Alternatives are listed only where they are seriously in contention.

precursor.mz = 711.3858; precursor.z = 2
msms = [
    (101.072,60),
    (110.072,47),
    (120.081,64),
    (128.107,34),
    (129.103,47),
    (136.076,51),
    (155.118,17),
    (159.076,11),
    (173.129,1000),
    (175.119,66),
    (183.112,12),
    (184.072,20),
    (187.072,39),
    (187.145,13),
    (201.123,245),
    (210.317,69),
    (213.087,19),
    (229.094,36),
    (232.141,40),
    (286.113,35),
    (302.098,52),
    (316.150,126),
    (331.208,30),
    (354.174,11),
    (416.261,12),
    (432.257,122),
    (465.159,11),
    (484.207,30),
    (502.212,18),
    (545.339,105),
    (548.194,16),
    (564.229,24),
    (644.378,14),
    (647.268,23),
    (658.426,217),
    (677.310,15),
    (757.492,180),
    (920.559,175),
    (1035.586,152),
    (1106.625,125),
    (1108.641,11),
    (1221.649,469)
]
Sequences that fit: {"TVDADYVLITVGR": "near certain"}
Modifications: none; Molecular formula: C63H104N16O21; Calculated mass: 1420.7562 Da; Error: +0.6 ppm; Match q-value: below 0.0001; Source protein: Dihydrolipoyl dehydrogenase (pdhD, P21880); Protein positions: 263-275; Species: Bacillus subtilis; Order not fixed by the main ion series: T1-V2
Labelled peaks:
imm(Y): 136.076
int DA-CO: 159.076
a2: 173.129
y1: 175.119
b2-H2O: 183.112
int DA: 187.072
b2: 201.123
y2: 232.141
int DAD: 302.098
b3: 316.150
y3: 331.208
y4: 432.257
int DADY: 465.159
b5-H2O: 484.207
b5: 502.212
y5: 545.339
b6-H2O: 647.268
y6: 658.426
y7: 757.492
y8: 920.559
y9: 1035.586
y10: 1106.625
y11: 1221.649

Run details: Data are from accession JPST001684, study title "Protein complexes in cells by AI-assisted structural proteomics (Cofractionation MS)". The sample material stems from Bacillus subtilis subsp. subtilis str. 168. Sample details: strain: 168. Protein cleavage by trypsin. MS used: Q Exactive.